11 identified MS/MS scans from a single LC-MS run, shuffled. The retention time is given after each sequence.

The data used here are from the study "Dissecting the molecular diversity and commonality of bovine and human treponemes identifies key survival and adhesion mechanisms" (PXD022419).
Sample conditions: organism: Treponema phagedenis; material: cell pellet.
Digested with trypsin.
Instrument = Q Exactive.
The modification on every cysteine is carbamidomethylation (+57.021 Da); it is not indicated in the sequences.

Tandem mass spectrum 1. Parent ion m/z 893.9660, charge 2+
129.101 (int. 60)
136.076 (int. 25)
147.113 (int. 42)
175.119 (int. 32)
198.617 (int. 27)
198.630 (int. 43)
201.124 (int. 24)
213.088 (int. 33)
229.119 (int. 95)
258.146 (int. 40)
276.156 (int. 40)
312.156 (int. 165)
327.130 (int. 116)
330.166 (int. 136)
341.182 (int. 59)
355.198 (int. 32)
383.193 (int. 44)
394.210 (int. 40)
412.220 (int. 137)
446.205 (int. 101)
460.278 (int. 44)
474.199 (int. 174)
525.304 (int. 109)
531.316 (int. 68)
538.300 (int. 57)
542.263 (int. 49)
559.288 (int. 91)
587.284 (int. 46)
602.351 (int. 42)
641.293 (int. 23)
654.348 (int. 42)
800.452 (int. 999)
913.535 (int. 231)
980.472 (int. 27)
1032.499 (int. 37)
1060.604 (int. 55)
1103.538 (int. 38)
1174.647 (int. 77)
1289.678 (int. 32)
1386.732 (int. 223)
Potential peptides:
1. LDTAPDNFIPTAAAIEK (99%)
What each peak is: 800.452 [y8]; 913.535 [y9]; 1386.732 [y13]; 474.199 [internal-PDNF]; 312.156 [b3-18]; 412.220 [internal-PTAAA]; 330.166 [b3]; 327.130 [internal-PDN]; 525.304 [internal-PTAAAI]; 229.119 [b2]; 1174.647 [y11]; 531.316 [y5]; 129.101 [y1-18]; 341.182 [internal-PTAA]; 1060.604 [y10]; 587.284 [internal-PDNFI]; 383.193 [b4-18]; 460.278 [y4]; 602.351 [y6]; 147.113 [y1]; 276.156 [y2]; 258.146 [y2-18]; 213.088 [internal-PD]; 1289.678 [y12]; 201.124 [a2]
RT: 59.9 min

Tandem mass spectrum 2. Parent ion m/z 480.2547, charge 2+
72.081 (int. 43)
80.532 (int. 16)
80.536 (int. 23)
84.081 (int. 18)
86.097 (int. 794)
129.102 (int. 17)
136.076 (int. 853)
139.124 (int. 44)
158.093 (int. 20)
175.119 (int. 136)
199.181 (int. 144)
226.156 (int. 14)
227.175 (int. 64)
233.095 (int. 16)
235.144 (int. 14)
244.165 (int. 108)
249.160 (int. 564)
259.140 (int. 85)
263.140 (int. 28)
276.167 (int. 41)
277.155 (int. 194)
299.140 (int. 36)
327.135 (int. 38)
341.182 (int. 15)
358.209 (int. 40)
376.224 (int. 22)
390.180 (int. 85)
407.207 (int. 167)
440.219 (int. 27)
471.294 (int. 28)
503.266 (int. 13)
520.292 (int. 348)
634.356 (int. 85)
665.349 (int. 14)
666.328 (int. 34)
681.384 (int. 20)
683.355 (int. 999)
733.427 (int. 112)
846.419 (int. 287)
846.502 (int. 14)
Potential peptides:
1. LYYLMTR (99%)
What each peak is: 683.355 [y5]; 136.076 [imm(Y)]; 86.097 [imm(L/I)]; 249.160 [a2]; 520.292 [y4]; 846.419 [y6]; 277.155 [b2]; 407.207 [y3]; 175.119 [y1]; 390.180 [y3-17]; 276.167 [y2]; 327.135 [internal-YY]; 299.140 [internal-YY-28]; 666.328 [b5-18]; 440.219 [b3]; 158.093 [y1-17]; 233.095 [internal-MT]; 665.349 [y5-18]; 503.266 [y4-17]
Probably co-isolated: LLVYLNPK (2+, m/z 480.30): 227.175 [b2]; 244.165 [y2]; 358.209 [y3]; 471.294 [y4]; 634.356 [y5]; 733.427 [y6]
RT: 47.2 min

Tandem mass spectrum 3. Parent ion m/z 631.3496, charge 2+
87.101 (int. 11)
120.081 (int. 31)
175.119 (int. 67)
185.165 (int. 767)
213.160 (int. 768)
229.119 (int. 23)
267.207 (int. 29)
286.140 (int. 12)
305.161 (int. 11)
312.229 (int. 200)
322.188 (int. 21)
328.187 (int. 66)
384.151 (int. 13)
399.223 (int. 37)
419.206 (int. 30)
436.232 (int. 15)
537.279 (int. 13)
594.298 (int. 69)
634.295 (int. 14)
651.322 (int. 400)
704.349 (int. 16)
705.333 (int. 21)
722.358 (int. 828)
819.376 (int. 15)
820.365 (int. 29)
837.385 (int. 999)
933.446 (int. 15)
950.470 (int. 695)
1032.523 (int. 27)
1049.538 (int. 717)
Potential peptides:
1. VIVIDAGGTNFR (99%)
What each peak is: 837.385 [y8]; 722.358 [y7]; 213.160 [b2]; 185.165 [a2]; 1049.538 [y10]; 950.470 [y9]; 651.322 [y6]; 312.229 [b3]; 594.298 [y5]; 175.119 [y1]; 328.187 [internal-VID]; 399.223 [internal-VIDA]; 120.081 [imm(F)]; 419.206 [y3-17]; 820.365 [y8-17]; 229.119 [internal-ID]; 322.188 [y2]; 705.333 [y7-17]; 704.349 [y7-18]; 933.446 [y9-17]; 819.376 [y8-18]; 436.232 [y3]; 634.295 [y6-17]; 537.279 [y4]; 305.161 [y2-17]
RT: 48.1 min

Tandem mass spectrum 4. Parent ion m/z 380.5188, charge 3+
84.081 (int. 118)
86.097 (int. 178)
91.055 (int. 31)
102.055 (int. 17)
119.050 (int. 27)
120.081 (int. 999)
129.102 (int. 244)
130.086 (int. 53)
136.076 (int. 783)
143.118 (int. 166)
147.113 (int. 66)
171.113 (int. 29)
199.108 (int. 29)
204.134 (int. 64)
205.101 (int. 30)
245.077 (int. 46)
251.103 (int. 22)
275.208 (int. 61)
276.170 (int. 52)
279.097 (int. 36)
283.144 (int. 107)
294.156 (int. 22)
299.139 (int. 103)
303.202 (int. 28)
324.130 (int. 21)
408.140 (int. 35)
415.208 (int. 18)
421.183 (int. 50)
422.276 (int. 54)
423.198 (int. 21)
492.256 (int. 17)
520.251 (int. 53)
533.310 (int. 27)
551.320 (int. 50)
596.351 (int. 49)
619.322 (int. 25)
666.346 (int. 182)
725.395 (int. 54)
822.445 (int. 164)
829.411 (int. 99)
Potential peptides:
1. FYYDEFKK (99%)
What each peak is: 120.081 [imm(F)]; 136.076 [imm(Y)]; 129.102 [y1-18]; 666.346 [y5]; 84.081 [imm(K-17)]; 283.144 [a2]; 829.411 [y6]; 147.113 [y1]; 275.208 [y2]; 422.276 [y3]; 130.086 [y1-17]; 276.170 [internal-FK]; 551.320 [y4]; 245.077 [internal-DE]; 279.097 [internal-YD]; 408.140 [internal-YDE]; 533.310 [y4-18]; 251.103 [internal-YD-28]; 415.208 [y6(2+)]; 102.055 [imm(E)]
Probably co-isolated: GLFPEGHVVGK (3+, m/z 380.55): 171.113 [b2]; 204.134 [y2]; 303.202 [y3]; 596.351 [y6]; 725.395 [y7]; 822.445 [y8]
RT: 37.7 min

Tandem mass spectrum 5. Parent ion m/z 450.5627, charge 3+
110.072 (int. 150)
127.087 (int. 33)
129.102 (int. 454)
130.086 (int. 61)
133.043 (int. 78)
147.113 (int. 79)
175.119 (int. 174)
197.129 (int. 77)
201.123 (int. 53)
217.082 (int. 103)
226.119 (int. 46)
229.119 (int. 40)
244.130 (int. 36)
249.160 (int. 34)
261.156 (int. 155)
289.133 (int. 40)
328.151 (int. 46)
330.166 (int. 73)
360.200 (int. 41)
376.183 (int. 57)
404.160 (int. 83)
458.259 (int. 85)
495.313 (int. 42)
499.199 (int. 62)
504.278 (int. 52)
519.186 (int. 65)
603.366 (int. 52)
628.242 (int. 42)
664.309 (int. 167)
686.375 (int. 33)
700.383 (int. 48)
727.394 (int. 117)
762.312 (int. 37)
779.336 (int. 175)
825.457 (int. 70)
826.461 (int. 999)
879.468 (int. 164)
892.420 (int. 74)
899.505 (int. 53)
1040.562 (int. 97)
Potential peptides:
1. KTDLIDCKDNK (99%)
What each peak is: 129.102 [y1-18]; 779.336 [y6]; 664.309 [y5]; 261.156 [y2]; 458.259 [b4]; 404.160 [internal-DCK]; 147.113 [y1]; 133.043 [imm(C(cam))]; 892.420 [y7]; 330.166 [internal-TDL]; 519.186 [internal-DCKD]; 130.086 [y1-17]; 376.183 [y3]; 504.278 [y4]; 328.151 [b3-17]; 762.312 [y6-17]; 244.130 [y2-17]; 686.375 [b6]
RT: 18.0 min

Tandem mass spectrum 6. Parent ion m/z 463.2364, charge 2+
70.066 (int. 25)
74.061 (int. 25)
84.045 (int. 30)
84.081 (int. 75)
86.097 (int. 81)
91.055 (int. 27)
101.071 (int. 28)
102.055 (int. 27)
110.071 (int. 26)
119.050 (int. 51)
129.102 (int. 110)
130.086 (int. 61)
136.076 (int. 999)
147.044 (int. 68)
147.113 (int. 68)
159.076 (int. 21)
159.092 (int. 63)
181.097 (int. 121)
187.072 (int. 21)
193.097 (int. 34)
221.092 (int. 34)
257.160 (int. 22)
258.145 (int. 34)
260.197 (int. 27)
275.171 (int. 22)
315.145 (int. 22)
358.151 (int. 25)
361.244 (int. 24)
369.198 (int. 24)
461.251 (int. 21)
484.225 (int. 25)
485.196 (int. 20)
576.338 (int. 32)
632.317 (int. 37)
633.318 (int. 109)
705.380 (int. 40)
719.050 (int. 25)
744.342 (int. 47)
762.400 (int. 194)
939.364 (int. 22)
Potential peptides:
1. YGENTTLK (99%)
What each peak is: 136.076 [imm(Y)]; 762.400 [y7]; 129.102 [y1-18]; 86.097 [imm(L/I)]; 84.081 [imm(K-17)]; 147.113 [y1]; 130.086 [y1-17]; 705.380 [y6]; 221.092 [b2]; 193.097 [a2]; 576.338 [y5]; 84.045 [imm(E-18)]; 260.197 [y2]; 102.055 [imm(E)]; 74.061 [imm(T)]; 361.244 [y3]; 187.072 [internal-GE]; 159.076 [internal-GE-28]
RT: 22.9 min

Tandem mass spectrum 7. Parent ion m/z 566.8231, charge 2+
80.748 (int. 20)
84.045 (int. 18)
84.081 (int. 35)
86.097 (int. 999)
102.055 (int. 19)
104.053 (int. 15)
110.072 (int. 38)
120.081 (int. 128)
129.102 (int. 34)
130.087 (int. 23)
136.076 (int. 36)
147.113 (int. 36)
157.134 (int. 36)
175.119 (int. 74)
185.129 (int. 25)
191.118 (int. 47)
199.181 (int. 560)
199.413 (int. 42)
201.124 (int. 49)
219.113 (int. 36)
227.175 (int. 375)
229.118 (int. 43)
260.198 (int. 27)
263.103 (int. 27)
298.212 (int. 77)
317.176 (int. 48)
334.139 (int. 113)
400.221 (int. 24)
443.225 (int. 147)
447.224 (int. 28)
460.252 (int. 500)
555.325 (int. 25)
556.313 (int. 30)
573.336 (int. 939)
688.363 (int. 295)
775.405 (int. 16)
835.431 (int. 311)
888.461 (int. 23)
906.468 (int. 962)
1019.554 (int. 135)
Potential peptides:
1. ILAFDIPSTR (99%)
What each peak is: 86.097 [imm(L/I)]; 906.468 [y8]; 573.336 [y5]; 199.181 [a2]; 460.252 [y4]; 227.175 [b2]; 835.431 [y7]; 688.363 [y6]; 443.225 [y4-17]; 1019.554 [y9]; 120.081 [imm(F)]; 334.139 [internal-AFD]; 298.212 [b3]; 175.119 [y1]; 201.124 [internal-DI-28]; 191.118 [internal-AF-28]; 229.118 [internal-DI]; 157.134 [internal-LA-28]; 219.113 [internal-AF]; 556.313 [y5-17]; 447.224 [internal-LAFD]; 263.103 [internal-FD]; 185.129 [internal-LA]; 555.325 [y5-18]; 888.461 [y8-18]
RT: 57.3 min

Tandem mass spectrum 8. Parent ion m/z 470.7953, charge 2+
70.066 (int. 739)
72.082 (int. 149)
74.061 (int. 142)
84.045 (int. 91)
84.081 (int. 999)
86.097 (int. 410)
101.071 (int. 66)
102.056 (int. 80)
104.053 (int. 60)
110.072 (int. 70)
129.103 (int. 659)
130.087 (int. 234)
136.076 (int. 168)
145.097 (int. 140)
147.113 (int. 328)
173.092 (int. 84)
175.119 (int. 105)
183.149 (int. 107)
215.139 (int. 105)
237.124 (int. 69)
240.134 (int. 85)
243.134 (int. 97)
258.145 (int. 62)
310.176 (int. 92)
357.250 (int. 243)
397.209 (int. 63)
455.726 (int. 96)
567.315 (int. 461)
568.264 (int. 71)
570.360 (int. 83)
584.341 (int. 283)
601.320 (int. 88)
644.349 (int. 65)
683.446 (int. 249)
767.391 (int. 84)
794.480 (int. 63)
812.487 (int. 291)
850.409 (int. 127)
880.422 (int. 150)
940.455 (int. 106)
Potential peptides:
1. KELVNPIK (99%)
What each peak is: 84.081 [imm(K-17)]; 70.066 [imm(P)]; 129.103 [y1-18]; 567.315 [b5-17]; 86.097 [imm(L/I)]; 147.113 [y1]; 812.487 [y7]; 584.341 [b5]; 683.446 [y6]; 357.250 [y3]; 130.087 [y1-17]; 72.082 [imm(V)]; 215.139 [internal-EL-28]; 243.134 [internal-EL]; 84.045 [imm(E-18)]; 240.134 [b2-18]; 570.360 [y5]; 102.056 [imm(E)]; 794.480 [b7]; 258.145 [b2]
RT: 25.2 min

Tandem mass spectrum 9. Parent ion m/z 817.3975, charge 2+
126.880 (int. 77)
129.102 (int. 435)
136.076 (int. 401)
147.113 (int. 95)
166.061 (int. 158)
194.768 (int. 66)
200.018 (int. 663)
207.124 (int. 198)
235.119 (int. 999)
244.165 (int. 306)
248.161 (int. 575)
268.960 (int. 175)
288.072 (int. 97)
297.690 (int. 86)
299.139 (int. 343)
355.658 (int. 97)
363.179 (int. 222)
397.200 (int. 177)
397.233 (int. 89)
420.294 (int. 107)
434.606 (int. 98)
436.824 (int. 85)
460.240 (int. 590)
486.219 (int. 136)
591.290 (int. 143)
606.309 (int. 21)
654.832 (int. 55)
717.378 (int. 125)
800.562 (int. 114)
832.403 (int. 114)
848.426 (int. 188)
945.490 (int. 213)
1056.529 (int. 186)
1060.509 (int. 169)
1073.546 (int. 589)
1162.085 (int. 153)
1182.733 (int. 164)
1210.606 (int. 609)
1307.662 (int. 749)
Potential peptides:
1. YYPHQLDEKPDTK (99%)
What each peak is: 235.119 [internal-PH]; 1307.662 [y11]; 1210.606 [y10]; 460.240 [y4]; 1073.546 [y9]; 248.161 [y2]; 129.102 [y1-18]; 136.076 [imm(Y)]; 299.139 [a2]; 363.179 [internal-PHQ]; 945.490 [y8]; 207.124 [internal-PH-28]; 1056.529 [y9-17]; 591.290 [internal-PHQLD]; 486.219 [internal-QLDE]; 717.378 [y6]; 832.403 [y7]; 147.113 [y1]
RT: 25.3 min

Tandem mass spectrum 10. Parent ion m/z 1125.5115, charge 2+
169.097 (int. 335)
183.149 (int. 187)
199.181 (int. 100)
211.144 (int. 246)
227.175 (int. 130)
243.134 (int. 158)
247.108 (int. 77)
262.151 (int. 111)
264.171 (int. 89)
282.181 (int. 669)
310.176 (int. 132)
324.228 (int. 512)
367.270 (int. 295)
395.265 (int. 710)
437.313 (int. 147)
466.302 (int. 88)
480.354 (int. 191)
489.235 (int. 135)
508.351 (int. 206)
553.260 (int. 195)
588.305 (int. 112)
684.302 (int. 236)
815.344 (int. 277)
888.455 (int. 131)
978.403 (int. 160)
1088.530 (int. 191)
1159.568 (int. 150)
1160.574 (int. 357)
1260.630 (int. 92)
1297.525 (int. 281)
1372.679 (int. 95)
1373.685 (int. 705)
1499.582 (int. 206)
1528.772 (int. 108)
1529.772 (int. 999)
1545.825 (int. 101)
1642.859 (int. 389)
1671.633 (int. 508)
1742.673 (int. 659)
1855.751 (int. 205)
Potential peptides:
1. APILIAGDSDGDFYMMNEYK (99%)
What each peak is: 395.265 [b4]; 282.181 [b3]; 1742.673 [y15]; 324.228 [internal-PIL]; 1671.633 [y14]; 169.097 [b2]; 367.270 [a4]; 1297.525 [y10]; 815.344 [y6]; 211.144 [internal-PI]; 684.302 [y5]; 508.351 [b5]; 1499.582 [y12]; 1855.751 [y16]; 553.260 [y4]; 480.354 [a5]; 183.149 [internal-PI-28]; 978.403 [y7]; 437.313 [internal-PILI]; 310.176 [y2]; 227.175 [internal-IL]; 199.181 [internal-IL-28]; 264.171 [b3-18]
RT: 67.9 min

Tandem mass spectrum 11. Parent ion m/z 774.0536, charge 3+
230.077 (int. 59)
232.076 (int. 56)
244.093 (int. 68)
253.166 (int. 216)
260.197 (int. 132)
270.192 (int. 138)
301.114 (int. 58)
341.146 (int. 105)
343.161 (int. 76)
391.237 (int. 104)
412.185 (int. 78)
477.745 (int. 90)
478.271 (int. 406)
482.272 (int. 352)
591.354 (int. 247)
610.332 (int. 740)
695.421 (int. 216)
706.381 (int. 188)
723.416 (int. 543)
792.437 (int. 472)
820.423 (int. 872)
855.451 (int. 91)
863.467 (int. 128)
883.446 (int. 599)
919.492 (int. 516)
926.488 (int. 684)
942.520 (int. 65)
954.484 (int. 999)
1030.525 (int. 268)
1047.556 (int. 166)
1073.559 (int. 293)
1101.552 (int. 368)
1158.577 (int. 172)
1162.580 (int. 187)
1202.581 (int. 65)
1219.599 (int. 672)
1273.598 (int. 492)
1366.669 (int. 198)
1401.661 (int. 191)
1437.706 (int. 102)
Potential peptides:
1. IRPDQICAFGDQVNDISMLK (99%)
What each peak is: 954.484 [b8]; 820.423 [y7]; 610.332 [b5]; 926.488 [a8]; 1219.599 [y11]; 883.446 [b7]; 723.416 [b6]; 919.492 [y8]; 1273.598 [b11]; 478.271 [y4]; 1101.552 [b9]; 482.272 [b4]; 1073.559 [a9]; 1030.525 [y9-17]; 591.354 [y5]; 695.421 [a6]; 253.166 [b2-17]; 1366.669 [y12]; 1401.661 [b12]; 706.381 [y6]; 1162.580 [y10]; 1158.577 [b10]; 1047.556 [y9]; 270.192 [b2]; 260.197 [y2]; 341.146 [internal-PDQ]; 391.237 [y3]; 1437.706 [y13]; 855.451 [a7]; 477.745 [b8(2+)]; 343.161 [internal-DQV]; 244.093 [internal-DQ]; 1202.581 [y11-17]; 230.077 [internal-ND]; 301.114 [internal-GDQ]; 232.076 [internal-CA]
RT: 61.7 min